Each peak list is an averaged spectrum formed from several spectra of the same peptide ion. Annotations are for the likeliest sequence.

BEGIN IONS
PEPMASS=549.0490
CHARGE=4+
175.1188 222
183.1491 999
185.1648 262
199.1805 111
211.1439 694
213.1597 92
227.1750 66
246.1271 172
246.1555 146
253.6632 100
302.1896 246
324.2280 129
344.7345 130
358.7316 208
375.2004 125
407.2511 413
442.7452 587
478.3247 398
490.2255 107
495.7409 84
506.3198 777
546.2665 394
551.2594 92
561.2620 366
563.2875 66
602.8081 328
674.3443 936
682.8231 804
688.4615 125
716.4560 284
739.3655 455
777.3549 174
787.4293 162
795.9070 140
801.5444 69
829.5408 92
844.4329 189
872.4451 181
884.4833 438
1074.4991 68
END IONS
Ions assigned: 175.1188 y1 +R, 246.1555 y2 +A, 551.2594 y5 +SSM, 777.3549 y7 +PE, 495.7409 y9²⁺ +GR, 546.2665 y10²⁺ +T, 602.8081 y11²⁺ +I, 682.8231 y12²⁺ +C(cam), 739.3655 y13²⁺ +I, 795.9070 y14²⁺ +L, 844.4329 y15²⁺ +P, 563.2875 y15³⁺, 407.2511 b3 +RLH, 506.3198 b4 +V, 253.6632 b4²⁺, 302.1896 b5²⁺ +P, 716.4560 b6 +L, 358.7316 b6²⁺, 829.5408 b7 +I, 1074.4991 y10-NH3, 478.3247 a4, 688.4615 a6, 801.5444 a7, 183.1491 int. PL-CO, 199.1805 int. LI-CO, 211.1439 int. PL, 227.1750 int. LI, 324.2280 int. PLI
Sequences that fit: {"RLHVPLIC(cam)ITGRPESSMAR": "99%"}
Modifications: carbamidomethylation on C8; Formula: C93H161N31O26S2; Explained intensity: 69%; Order not fixed by the main ion series: R1-H3, G11-R12, P13-E14, S15-M17

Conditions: The sample was sourced from Escherichia coli. Fragmentation by HCD.